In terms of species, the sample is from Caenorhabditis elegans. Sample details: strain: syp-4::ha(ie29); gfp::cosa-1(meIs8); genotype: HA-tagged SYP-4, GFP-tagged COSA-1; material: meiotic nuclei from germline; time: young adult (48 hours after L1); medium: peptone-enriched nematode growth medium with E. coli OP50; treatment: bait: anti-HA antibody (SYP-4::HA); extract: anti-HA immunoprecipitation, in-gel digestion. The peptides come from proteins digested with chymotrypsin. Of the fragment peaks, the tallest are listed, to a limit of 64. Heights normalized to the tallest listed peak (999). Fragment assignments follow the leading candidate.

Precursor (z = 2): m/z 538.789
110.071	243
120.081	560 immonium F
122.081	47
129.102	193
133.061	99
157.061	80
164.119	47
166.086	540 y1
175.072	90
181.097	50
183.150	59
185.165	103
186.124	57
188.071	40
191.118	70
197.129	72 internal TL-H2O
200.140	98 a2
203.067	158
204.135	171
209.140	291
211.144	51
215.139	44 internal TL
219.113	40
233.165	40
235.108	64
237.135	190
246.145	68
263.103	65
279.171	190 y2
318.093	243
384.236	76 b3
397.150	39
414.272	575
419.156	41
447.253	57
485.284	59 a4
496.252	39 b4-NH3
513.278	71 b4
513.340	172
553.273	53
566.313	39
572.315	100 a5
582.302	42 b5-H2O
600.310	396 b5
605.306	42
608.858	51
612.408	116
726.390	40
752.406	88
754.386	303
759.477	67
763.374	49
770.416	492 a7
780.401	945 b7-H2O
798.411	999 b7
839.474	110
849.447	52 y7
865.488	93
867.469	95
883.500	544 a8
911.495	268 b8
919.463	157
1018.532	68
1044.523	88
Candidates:
1) NLRESPTLF: almost certain
Elemental formula: C48H77N13O15; Calculated monoisotopic mass: 1075.5662 Da; Matched intensity: 53%; Cleavages seen: 6 of 8; Source protein: D-lactate dehydrogenase (cytochrome) (CELE_F32D8.12, Q8I4K2); Residues: 280-288; Protein's organism: Caenorhabditis elegans; Observed mass: 1075.563 Da; Order taken from the database: N1-L2, P6-T7